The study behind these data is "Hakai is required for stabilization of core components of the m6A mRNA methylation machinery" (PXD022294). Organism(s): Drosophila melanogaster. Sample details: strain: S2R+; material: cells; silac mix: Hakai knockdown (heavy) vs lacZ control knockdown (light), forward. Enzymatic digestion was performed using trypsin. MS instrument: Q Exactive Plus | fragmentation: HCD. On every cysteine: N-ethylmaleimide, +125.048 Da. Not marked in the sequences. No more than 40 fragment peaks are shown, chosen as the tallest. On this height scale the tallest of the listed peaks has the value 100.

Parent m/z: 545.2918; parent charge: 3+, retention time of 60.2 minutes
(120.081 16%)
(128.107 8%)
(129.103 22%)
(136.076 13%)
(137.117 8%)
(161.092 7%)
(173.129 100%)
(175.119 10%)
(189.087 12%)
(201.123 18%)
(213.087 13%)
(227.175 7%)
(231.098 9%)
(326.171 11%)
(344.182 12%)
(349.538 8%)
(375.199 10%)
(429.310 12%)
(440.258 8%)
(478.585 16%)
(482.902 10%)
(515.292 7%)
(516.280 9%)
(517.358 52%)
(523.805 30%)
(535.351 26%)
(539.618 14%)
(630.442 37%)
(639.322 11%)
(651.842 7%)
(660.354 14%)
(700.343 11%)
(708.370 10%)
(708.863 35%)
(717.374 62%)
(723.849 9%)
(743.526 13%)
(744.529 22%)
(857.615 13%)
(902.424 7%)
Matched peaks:
| m/z | ion |
|---|---|
| 120.081 | imm. F |
| 173.129 | a2 |
| 175.119 | y1 |
| 201.123 | b2 |
| 478.585 | y12+++ |
| 515.292 | y8-NH3++ |
| 516.280 | y13+++ |
| 523.805 | y8++ |
| 539.618 | precursor-NH3+++ |
| 651.842 | y11-NH3++ |
| 660.354 | y11++ |
| 708.370 | y12-H2O++ |
| 708.863 | y12-NH3++ |
| 717.374 | y12++ |
Proposed peptides: {"SINSADFRPARPFR": 0.90}
Modifications: none
Matched intensity: 48%
Backbone bonds with an ion: 5 of 13
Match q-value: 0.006
Measured neutral mass: 1632.854 Da
Stretches of unproven order: S4-D6, F7-F13